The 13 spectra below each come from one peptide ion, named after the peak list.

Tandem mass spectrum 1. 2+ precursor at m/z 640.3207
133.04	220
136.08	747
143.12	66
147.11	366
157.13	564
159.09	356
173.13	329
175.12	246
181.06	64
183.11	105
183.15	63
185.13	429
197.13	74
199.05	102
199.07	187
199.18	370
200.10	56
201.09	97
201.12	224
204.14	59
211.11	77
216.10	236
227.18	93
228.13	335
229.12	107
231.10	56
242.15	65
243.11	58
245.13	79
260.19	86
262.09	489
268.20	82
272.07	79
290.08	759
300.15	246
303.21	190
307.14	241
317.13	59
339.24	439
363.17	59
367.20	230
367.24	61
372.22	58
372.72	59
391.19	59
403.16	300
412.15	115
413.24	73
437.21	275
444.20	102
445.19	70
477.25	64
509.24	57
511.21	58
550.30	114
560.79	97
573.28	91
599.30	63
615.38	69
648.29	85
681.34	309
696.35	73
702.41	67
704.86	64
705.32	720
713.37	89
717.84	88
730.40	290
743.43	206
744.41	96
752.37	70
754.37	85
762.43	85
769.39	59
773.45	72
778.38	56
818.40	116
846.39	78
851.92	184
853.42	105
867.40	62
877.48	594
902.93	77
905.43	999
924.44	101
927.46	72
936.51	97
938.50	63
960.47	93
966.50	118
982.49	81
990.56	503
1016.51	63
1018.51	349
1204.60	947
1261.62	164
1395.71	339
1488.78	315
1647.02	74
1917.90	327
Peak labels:
- 147.11: y1 +K
- 615.38: y5
- 730.40: y6 +D
- 877.48: y7 +F
- 990.56: y8 +L
- 290.08: b2 +C[+57.0215]E
- 403.16: b3 +L
- 272.07: b2-H2O
- 133.04: a1
- 262.09: a2
Rank 1: C[+57.0215]ELFDLNLQK
Chance of being right: 0.95
Formula: C56H90N14O18S
Theoretical neutral mass: 1278.6278 Da
Precursor error: -0.8 ppm
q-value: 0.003

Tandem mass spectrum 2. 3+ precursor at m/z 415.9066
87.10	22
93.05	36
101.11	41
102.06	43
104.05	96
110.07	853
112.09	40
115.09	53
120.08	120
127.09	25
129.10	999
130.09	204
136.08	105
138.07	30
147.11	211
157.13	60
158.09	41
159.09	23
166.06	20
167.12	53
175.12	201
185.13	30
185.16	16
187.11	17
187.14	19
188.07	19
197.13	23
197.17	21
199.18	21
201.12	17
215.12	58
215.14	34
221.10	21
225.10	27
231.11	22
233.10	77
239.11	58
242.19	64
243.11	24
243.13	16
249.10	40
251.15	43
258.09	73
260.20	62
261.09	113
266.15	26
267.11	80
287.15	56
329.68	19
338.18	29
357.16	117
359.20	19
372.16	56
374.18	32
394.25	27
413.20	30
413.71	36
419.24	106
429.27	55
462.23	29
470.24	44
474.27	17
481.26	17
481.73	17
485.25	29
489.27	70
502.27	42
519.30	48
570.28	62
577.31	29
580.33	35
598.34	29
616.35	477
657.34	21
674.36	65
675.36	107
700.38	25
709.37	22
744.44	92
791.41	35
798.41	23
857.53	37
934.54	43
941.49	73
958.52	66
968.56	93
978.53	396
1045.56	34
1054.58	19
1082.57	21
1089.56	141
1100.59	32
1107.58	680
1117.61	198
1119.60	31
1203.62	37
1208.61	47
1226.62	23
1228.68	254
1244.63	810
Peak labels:
- 147.11: y1 +K
- 260.20: y2 +L
- 519.30: y4 +C[+57.0215]V
- 616.35: y5 +P
- 744.44: y6 +K
- 857.53: y7 +L
- 429.27: y7++
- 1117.61: y9 +ME
- 502.27: b4
- 129.10: y1-H2O
- 130.09: y1-NH3
- 242.19: y2-H2O
- 968.56: y8-H2O
- 1100.59: y9-NH3
- 243.11: b2-NH3
- 372.16: b3-NH3
- 485.25: b4-NH3
- 1082.57: b9-NH3
- 101.11: a1
- 474.27: a4
- 102.06: imm E
- 104.05: imm M
Rank 1: KMELKPC[+57.0215]VLK
Chance of being right: 0.99
Formula: C55H100N14O14S2
Theoretical neutral mass: 1244.6985 Da
Precursor error: -0.4 ppm
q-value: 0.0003

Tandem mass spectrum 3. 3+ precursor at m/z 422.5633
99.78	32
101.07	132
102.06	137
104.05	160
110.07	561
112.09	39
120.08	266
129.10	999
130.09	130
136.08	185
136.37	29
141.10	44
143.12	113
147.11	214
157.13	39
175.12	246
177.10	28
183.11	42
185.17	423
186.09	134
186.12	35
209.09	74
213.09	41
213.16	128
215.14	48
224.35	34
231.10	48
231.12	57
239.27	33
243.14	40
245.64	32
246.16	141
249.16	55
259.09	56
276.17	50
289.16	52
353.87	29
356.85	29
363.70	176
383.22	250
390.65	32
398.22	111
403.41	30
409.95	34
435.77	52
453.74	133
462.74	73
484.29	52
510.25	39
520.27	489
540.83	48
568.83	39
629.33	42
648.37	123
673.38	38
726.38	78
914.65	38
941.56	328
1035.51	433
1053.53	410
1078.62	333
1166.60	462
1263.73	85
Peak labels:
- 175.12: y1 +R
- 246.16: y2 +A
- 383.22: y3 +H
- 520.27: y4 +H
- 648.37: y5 +K
- 398.22: y6++ +F
- 462.74: y7++ +E
- 1053.53: y8 +E
- 1166.60: y9 +L
- 213.16: b2 +VL
- 453.74: y7-H2O++
- 1035.51: y8-H2O
- 185.17: a2
- 215.14: int(LE-CO)
- 231.10: int(EE-CO)
- 243.14: int(LE)
- 259.09: int(EE)
- 276.17: int(FK)
- 102.06: imm E
- 110.07: imm H
- 112.09: imm R-NH3
- 120.08: imm F
Rank 1: VLEEFKHHAR
Chance of being right: 0.99
Formula: C57H88N18O15
Theoretical neutral mass: 1264.6677 Da
Precursor error: +0.3 ppm
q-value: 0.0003

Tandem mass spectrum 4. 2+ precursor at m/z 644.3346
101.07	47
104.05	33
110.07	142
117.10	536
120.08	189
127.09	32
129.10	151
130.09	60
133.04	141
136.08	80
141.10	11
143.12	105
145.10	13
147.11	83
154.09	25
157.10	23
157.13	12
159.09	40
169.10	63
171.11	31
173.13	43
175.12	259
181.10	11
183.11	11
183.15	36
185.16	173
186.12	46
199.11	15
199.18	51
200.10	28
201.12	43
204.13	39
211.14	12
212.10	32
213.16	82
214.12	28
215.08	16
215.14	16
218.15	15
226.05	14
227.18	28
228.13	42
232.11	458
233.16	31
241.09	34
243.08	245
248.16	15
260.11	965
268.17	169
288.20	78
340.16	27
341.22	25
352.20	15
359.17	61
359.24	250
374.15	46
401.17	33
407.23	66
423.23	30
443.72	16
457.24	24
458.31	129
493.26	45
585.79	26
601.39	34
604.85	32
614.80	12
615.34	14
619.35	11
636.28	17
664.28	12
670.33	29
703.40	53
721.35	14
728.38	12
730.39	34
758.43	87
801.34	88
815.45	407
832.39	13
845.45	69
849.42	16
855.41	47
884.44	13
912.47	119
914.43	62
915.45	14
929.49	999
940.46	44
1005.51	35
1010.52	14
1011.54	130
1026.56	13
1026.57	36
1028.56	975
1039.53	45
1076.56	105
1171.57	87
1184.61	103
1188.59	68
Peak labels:
- 175.12: y1 +R
- 288.20: y2 +I
- 359.24: y3 +A
- 458.31: y4 +V
- 758.43: y6 +NW
- 815.45: y7 +G
- 929.49: y8 +N
- 1028.56: y9 +V
- 1188.59: y10 +C[+57.0215]
- 260.11: b2 +VC[+57.0215]
- 359.17: b3 +V
- 912.47: y8-NH3
- 1011.54: y9-NH3
- 1171.57: y10-NH3
- 232.11: a2
- 143.12: int(VA-CO)
- 171.11: int(VA)
- 186.12: int(VN-CO)
- 214.12: int(VN)
- 374.15: int(C[+57.0215]VN)
- 133.04: imm C(cam)
- 159.09: imm W
Rank 1: VC[+57.0215]VNGNWVAIR
Chance of being right: 0.99
Formula: C56H90N18O15S
Theoretical neutral mass: 1286.6554 Da
Precursor error: -0.6 ppm
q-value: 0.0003

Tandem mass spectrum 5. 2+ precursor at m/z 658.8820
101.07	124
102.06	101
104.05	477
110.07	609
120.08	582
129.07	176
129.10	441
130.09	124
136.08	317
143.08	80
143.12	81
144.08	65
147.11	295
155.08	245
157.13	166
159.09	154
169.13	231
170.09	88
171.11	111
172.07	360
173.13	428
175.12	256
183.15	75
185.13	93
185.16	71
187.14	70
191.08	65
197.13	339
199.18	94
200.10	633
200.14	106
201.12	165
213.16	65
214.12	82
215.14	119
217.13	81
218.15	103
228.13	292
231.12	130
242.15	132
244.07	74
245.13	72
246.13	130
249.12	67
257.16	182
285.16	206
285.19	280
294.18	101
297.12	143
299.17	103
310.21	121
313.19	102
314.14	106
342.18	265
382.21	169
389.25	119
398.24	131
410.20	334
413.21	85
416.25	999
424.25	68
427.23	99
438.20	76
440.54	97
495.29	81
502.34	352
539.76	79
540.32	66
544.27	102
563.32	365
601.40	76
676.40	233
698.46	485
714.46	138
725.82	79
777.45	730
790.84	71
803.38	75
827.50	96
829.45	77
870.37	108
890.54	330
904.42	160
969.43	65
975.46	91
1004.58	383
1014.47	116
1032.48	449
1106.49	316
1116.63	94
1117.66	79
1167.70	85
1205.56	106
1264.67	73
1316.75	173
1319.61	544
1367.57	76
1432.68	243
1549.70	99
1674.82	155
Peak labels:
- 147.11: y1 +K
- 218.15: y2 +A
- 416.25: y4 +PT
- 563.32: y5 +F
- 676.40: y6 +L
- 777.45: y7 +T
- 890.54: y8 +L
- 1004.58: y9 +N
- 1117.66: y10 +L
- 129.07: b2 +AG
- 200.10: b3 +A
- 313.19: b4 +L
- 427.23: b5 +N
- 540.32: b6 +L
- 129.10: y1-H2O
- 130.09: y1-NH3
- 200.14: y2-H2O
- 201.12: y2-NH3
- 398.24: y4-H2O
- 410.20: b5-NH3
- 101.07: a2
- 285.19: a4
- 1316.75: parent
- 242.15: int(GAL)
- 299.17: int(ALN)
- 120.08: imm F
Rank 1: AGALNLTLFPTAK
Chance of being right: 0.99
Formula: C61H101N15O17
Theoretical neutral mass: 1315.7500 Da
Precursor error: -0.4 ppm
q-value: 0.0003

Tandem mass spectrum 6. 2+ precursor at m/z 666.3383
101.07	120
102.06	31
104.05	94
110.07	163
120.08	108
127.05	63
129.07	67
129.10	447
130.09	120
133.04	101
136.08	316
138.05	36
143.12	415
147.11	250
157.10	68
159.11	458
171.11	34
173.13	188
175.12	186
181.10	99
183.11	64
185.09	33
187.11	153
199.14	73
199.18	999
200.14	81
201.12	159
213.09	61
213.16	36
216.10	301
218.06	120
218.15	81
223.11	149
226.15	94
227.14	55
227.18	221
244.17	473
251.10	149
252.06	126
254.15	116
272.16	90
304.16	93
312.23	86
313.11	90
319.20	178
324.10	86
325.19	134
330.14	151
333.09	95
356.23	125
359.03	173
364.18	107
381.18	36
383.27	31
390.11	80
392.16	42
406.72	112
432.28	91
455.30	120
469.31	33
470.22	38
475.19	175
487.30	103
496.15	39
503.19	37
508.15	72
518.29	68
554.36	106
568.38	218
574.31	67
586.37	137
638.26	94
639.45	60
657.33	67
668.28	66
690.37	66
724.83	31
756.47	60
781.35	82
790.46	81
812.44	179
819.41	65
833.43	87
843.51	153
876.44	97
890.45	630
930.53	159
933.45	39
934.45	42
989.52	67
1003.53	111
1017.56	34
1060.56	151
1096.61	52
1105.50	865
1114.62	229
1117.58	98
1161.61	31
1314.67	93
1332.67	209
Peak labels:
- 147.11: y1 +K
- 218.15: y2 +A
- 319.20: y3 +T
- 432.28: y4 +I
- 690.37: y6 +EE
- 819.41: y7 +E
- 933.45: y8 +N
- 1105.50: y10 +GD
- 227.18: b2 +LL
- 129.10: y1-H2O
- 130.09: y1-NH3
- 200.14: y2-H2O
- 201.12: y2-NH3
- 199.18: a2
- 657.33: parent-H2O++
- 102.06: imm E
- 934.45: y8 isotope
Rank 1: LLGDNEEEITAK
Chance of being right: 0.99
Formula: C56H94N14O23
Theoretical neutral mass: 1330.6616 Da
Precursor error: +0.3 ppm
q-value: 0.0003

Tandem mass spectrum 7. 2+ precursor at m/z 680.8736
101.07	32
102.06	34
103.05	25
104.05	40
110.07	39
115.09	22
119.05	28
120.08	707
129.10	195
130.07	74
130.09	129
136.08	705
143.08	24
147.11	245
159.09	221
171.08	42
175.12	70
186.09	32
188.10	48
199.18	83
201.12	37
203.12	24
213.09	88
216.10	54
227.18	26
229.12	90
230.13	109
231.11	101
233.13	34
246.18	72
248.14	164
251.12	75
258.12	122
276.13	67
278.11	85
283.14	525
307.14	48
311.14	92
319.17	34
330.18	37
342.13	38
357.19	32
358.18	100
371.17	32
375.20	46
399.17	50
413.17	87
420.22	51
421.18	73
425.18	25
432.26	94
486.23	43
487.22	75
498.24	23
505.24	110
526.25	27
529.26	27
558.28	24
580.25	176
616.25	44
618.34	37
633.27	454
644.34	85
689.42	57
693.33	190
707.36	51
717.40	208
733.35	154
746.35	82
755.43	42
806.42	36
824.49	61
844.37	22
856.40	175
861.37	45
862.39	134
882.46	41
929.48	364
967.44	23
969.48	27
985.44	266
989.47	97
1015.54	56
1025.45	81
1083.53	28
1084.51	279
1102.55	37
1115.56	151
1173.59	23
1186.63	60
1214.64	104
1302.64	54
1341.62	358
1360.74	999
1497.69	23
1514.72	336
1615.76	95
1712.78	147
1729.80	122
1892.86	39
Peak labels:
- 147.11: y1 +K
- 246.18: y2 +V
- 432.26: y3 +W
- 644.34: y5 +PD
- 618.34: b5
- 717.40: b6 +V
- 929.48: b8 +PD
- 1115.56: b9 +W
- 558.28: b9++
- 1214.64: b10 +V
- 129.10: y1-H2O
- 130.09: y1-NH3
- 1186.63: y10-H2O
- 1360.74: parent
- 399.17: int(PDW)
- 101.07: imm Q
- 136.08: imm Y
- 159.09: imm W
Rank 1: RIGQYVPDWVK
Chance of being right: 0.98
Formula: C64H97N17O16
Theoretical neutral mass: 1359.7299 Da
Precursor error: +2.0 ppm
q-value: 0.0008

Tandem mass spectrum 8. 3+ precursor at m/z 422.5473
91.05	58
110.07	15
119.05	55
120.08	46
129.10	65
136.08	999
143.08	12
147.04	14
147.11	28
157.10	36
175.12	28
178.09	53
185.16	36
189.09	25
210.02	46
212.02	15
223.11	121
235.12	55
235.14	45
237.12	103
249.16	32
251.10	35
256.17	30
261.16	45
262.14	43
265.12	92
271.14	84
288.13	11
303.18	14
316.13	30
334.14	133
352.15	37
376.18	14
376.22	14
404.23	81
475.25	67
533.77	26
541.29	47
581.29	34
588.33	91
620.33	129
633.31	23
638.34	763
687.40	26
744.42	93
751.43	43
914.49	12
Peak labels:
- 175.12: y1 +R
- 303.18: y3 +AG
- 404.23: y4 +T
- 541.29: y5 +H
- 271.14: y5++
- 638.34: y6 +P
- 751.43: y7 +L
- 376.22: y7++
- 914.49: y8 +Y
- 251.10: b2 +YS
- 352.15: b3 +T
- 262.14: y5-H2O++
- 620.33: y6-H2O
- 334.14: b3-H2O
- 223.11: a2
- 633.31: parent++
- 189.09: int(ST)
- 235.12: int(PH)
- 237.12: int(TY-CO)
- 265.12: int(TY)
- 475.25: int(TYLP)
- 110.07: imm H
- 136.08: imm Y
Rank 1: YSTYLPHTAGR
Chance of being right: 0.99
Formula: C57H84N16O17
Theoretical neutral mass: 1264.6200 Da
Precursor error: +0.0 ppm
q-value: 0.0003

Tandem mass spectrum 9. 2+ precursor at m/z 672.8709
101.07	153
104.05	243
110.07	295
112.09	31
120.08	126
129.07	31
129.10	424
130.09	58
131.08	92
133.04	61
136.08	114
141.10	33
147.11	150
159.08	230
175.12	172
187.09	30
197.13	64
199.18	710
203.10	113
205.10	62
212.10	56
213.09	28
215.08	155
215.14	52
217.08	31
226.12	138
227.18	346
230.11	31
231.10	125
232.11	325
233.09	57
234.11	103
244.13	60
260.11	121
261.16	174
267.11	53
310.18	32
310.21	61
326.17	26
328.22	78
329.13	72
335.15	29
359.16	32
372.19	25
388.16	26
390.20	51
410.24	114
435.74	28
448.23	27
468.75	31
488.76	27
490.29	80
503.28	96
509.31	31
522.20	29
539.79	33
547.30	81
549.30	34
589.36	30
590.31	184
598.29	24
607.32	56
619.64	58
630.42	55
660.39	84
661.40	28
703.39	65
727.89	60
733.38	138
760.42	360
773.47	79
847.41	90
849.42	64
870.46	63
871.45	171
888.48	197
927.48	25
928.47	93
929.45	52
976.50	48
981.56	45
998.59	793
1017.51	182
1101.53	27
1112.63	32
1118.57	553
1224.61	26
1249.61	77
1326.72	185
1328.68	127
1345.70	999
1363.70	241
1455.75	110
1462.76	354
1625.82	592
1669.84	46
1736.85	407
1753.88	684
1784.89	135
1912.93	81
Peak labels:
- 147.11: y1 +K
- 261.16: y2 +N
- 390.20: y3 +E
- 503.28: y4 +L
- 590.31: y5 +S
- 703.39: y6 +L
- 760.42: y7 +G
- 888.48: y8 +Q
- 1017.51: y9 +E
- 1118.57: y10 +T
- 227.18: b2 +IL
- 328.22: b3 +T
- 129.10: y1-H2O
- 130.09: y1-NH3
- 244.13: y2-NH3
- 372.19: y3-H2O
- 871.45: y8-NH3
- 435.74: y8-H2O++
- 607.32: y11-H2O++
- 310.21: b3-H2O
- 199.18: a2
- 359.16: int(TEQ)
- 101.07: imm Q
Rank 1: ILTEQGLSLENK
Chance of being right: 0.99
Formula: C58H101N15O21
Theoretical neutral mass: 1343.7296 Da
Precursor error: -1.8 ppm
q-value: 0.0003

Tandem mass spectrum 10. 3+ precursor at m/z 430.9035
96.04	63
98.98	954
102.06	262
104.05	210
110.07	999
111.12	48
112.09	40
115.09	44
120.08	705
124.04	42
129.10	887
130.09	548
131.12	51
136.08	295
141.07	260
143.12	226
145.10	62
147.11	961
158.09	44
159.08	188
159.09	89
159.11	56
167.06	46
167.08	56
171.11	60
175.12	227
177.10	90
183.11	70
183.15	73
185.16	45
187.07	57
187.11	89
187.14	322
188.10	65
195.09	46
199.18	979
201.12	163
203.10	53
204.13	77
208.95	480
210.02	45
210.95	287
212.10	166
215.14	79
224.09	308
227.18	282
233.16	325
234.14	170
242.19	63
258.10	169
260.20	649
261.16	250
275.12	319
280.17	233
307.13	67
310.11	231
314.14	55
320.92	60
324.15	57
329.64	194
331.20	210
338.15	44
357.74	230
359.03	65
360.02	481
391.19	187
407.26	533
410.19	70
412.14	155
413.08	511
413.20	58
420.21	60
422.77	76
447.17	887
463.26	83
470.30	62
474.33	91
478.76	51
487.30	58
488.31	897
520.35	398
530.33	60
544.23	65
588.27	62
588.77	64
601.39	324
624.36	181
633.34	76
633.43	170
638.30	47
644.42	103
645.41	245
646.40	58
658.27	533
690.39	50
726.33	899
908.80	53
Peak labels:
- 147.11: y1 +K
- 260.20: y2 +L
- 407.26: y3 +F
- 204.13: y3++
- 520.35: y4 +L
- 633.43: y5 +I
- 422.77: y7++ +PN
- 275.12: b2 +HH
- 447.17: b4 +GD
- 224.09: b4++
- 544.23: b5 +P
- 658.27: b6 +N
- 329.64: b6++
- 129.10: y1-H2O
- 130.09: y1-NH3
- 242.19: y2-H2O
- 314.14: b3-H2O
- 310.11: int(HGD)
- 110.07: imm H
- 120.08: imm F
Rank 1: HHGDPNILFLK
Chance of being right: 0.99
Formula: C60H91N17O15
Theoretical neutral mass: 1289.6881 Da
Precursor error: +0.5 ppm
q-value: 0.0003

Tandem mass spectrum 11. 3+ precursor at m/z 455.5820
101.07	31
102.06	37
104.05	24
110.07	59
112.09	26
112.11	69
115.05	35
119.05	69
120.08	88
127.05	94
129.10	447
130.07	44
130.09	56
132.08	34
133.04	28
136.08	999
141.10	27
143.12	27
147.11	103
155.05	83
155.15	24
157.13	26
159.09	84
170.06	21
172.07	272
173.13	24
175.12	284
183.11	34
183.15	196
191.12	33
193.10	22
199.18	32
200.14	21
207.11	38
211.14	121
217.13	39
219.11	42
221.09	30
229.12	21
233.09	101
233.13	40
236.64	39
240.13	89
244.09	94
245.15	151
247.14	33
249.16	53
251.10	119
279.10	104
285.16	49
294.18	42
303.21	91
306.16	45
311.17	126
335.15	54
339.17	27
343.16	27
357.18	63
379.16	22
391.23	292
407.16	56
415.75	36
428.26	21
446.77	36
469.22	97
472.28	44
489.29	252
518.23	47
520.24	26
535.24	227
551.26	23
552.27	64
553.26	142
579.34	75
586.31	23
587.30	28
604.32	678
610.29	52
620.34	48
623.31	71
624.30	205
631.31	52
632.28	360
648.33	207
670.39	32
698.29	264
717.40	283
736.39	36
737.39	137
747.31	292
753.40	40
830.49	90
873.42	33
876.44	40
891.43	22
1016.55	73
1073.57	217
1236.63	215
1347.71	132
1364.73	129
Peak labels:
- 175.12: y1 +R
- 303.21: y2 +K
- 489.29: y3 +W
- 245.15: y3++
- 604.32: y4 +D
- 717.40: y5 +I
- 830.49: y6 +L
- 415.75: y6++
- 1016.55: y8 +GE
- 1073.57: y9 +G
- 1236.63: y10 +Y
- 648.33: b6
- 876.44: b8 +ID
- 236.64: y3-NH3++
- 586.31: y4-H2O
- 518.23: b5-NH3
- 631.31: b6-NH3
- 620.34: a6
- 1364.73: parent
- 244.09: int(GGE)
- 357.18: int(GGEL)
- 407.16: int(YGGE)
- 102.06: imm E
- 112.09: imm R-NH3
- 136.08: imm Y
- 159.09: imm W
Rank 1: KYGGELIDWKR
Chance of being right: 0.99
Formula: C63H97N17O17
Theoretical neutral mass: 1363.7248 Da
Precursor error: -0.5 ppm
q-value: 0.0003

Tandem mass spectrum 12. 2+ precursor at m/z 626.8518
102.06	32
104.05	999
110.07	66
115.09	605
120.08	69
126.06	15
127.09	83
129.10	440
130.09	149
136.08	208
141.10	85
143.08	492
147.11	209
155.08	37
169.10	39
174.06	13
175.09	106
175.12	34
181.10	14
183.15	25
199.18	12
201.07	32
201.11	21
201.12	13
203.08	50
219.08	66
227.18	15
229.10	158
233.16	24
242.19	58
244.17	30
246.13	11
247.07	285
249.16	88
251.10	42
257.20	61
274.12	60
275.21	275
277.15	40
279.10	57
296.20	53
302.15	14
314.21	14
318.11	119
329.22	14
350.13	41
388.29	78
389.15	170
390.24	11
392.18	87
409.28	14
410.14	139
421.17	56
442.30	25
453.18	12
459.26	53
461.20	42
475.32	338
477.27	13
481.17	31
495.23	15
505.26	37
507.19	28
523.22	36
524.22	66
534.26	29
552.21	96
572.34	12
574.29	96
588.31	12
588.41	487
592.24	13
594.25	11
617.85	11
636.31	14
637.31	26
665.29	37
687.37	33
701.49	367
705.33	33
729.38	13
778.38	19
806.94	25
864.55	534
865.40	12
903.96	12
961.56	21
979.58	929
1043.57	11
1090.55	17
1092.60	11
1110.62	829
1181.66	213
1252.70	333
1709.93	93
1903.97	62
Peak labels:
- 147.11: y1 +K
- 275.21: y2 +K
- 388.29: y3 +I
- 475.32: y4 +S
- 588.41: y5 +L
- 701.49: y6 +I
- 864.55: y7 +Y
- 979.58: y8 +D
- 1110.62: y9 +M
- 1181.66: y10 +A
- 143.08: b2 +AA
- 274.12: b3 +M
- 389.15: b4 +D
- 552.21: b5 +Y
- 665.29: b6 +I
- 778.38: b7 +L
- 865.40: b8 +S
- 129.10: y1-H2O
- 130.09: y1-NH3
- 257.20: y2-H2O
- 1092.60: y9-H2O
- 115.09: a2
- 246.13: a3
- 524.22: a5
- 617.85: parent-H2O++
- 1252.70: parent
- 175.09: int(AM-CO)
- 199.18: int(IL-CO)
- 201.12: int(LS)
- 203.08: int(AM)
- 219.08: int(MD-CO)
- 227.18: int(IL)
- 242.19: int(IK)
- 247.07: int(MD)
- 249.16: int(YI-CO)
- 251.10: int(DY-CO)
- 277.15: int(YI)
- 279.10: int(DY)
- 296.20: int(ILS-H2O)
- 314.21: int(ILS)
- 318.11: int(AMD)
- 329.22: int(SIK)
- 390.24: int(YIL)
- 392.18: int(DYI)
- 410.14: int(MDY)
- 442.30: int(LSIK)
- 477.27: int(YILS)
- 481.17: int(AMDY)
- 505.26: int(DYIL)
- 523.22: int(MDYI)
- 104.05: imm M
- 136.08: imm Y
Rank 1: AAMDYILSIKK
Chance of being right: 0.99
Formula: C57H97N13O16S
Theoretical neutral mass: 1251.6897 Da
Precursor error: -0.5 ppm
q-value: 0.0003

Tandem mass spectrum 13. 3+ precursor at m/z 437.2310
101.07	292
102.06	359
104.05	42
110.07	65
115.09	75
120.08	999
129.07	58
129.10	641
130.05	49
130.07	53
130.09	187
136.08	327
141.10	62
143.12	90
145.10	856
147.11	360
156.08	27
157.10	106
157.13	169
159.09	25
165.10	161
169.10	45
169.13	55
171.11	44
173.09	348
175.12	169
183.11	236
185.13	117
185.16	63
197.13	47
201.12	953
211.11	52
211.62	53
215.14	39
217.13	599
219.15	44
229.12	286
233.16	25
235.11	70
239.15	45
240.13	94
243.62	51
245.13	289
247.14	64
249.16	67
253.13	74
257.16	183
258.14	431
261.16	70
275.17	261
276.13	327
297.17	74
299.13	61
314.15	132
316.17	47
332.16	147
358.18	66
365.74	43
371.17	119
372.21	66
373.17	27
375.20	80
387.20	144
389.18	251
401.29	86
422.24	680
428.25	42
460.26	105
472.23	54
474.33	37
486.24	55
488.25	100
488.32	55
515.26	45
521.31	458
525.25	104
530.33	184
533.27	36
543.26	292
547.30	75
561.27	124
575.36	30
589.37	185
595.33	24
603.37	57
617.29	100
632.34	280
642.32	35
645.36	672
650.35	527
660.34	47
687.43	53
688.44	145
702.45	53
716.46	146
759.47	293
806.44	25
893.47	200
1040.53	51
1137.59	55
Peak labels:
- 147.11: y1 +K
- 275.17: y2 +Q
- 422.24: y3 +F
- 211.62: y3++
- 521.31: y4 +V
- 261.16: y4++
- 650.35: y5 +E
- 806.44: y7 +GV
- 893.47: y8 +S
- 1040.53: y9 +F
- 1137.59: y10 +P
- 173.09: b2 +TA
- 561.27: b6
- 660.34: b7 +V
- 129.10: y1-H2O
- 130.09: y1-NH3
- 257.16: y2-H2O
- 258.14: y2-NH3
- 632.34: y5-H2O
- 486.24: b5-H2O
- 543.26: b6-H2O
- 642.32: b7-H2O
- 145.10: a2
- 533.27: a6
- 314.15: int(PFS-H2O)
- 316.17: int(APF)
- 332.16: int(PFS)
- 373.17: int(SGVE)
- 375.20: int(VFQ)
- 389.18: int(PFSG)
- 488.25: int(PFSGV)
- 617.29: int(PFSGVE)
- 101.07: imm Q
- 102.06: imm E
- 120.08: imm F
Rank 1: TAPFSGVEVFQK
Chance of being right: 0.99
Formula: C61H92N14O18
Theoretical neutral mass: 1308.6714 Da
Precursor error: -0.2 ppm
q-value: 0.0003

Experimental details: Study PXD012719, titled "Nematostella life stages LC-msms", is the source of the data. The specimen is from Nematostella vectensis. Peptides were produced with trypsin as the protease. MS instrument: Q Exactive. Where isotope peaks gave a fragment's charge, it was converted to its singly charged m/z.